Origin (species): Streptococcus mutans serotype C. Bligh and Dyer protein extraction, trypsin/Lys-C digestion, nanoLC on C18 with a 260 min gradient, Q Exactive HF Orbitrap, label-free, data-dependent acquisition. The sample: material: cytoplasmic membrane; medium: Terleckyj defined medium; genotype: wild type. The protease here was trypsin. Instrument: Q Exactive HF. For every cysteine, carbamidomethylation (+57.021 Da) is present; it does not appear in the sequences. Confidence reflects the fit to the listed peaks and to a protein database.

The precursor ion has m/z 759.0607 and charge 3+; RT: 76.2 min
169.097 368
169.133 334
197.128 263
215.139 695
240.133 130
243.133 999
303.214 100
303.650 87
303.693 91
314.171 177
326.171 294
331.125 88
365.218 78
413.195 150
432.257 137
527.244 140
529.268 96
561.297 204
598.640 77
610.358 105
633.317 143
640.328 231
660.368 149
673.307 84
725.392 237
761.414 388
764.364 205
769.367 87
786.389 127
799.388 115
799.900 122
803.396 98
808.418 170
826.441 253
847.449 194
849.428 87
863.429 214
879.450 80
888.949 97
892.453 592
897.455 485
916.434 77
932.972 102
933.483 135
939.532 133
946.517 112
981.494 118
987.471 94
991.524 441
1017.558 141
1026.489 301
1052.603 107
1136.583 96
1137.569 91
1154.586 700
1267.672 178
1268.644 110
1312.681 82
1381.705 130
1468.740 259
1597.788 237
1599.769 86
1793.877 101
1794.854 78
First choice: IEAPAPVESNIYVMTVEERK
Estimated confidence: 0.99
Modifications: none
Chemical formula: C100H163N25O33S
Monoisotopic mass: 2274.1566 Da
Backbone bonds with an ion: 16 of 19
From protein: Glutamine synthetase (glnA, A0AAX1K149)
Protein positions: 366-385
Species: Streptococcus mutans
Neutral mass: 2274.160 Da
Peaks accounted for:
169.097 368 AP internal
169.133 334 PV-CO internal
197.128 263 PV internal
215.139 695 a2
240.133 130 APA internal
243.133 999 b2
303.214 100 y2
303.650 87 ?
303.693 91 ?
314.171 177 b3
326.171 294 PVE internal
331.125 88 ESN internal
365.218 78 PAPV internal
413.195 150 ?
432.257 137 y3
527.244 140 PVESN internal
529.268 96 ?
561.297 204 y4
598.640 77 ?
610.358 105 ?
633.317 143 ?
640.328 231 PVESNI internal
660.368 149 y5
673.307 84 ?
725.392 237 ?
761.414 388 y6
764.364 205 ?
769.367 87 ?
786.389 127 ?
799.388 115 y13^2
799.900 122 ?
803.396 98 ?
808.418 170 ?
826.441 253 ?
847.449 194 ?
849.428 87 ?
863.429 214 ?
879.450 80 ?
888.949 97 y15-NH3^2
892.453 592 y7
897.455 485 y15^2
916.434 77 ?
932.972 102 y16^2
933.483 135 ?
939.532 133 ?
946.517 112 ?
981.494 118 y17^2
987.471 94 ?
991.524 441 y8
1017.558 141 ?
1026.489 301 ?
1052.603 107 ?
1136.583 96 y9-H2O
1137.569 91 y9-NH3
1154.586 700 y9
1267.672 178 y10
1268.644 110 ?
1312.681 82 ?
1381.705 130 y11
1468.740 259 y12
1597.788 237 y13
1599.769 86 ?
1793.877 101 ?
1794.854 78 ?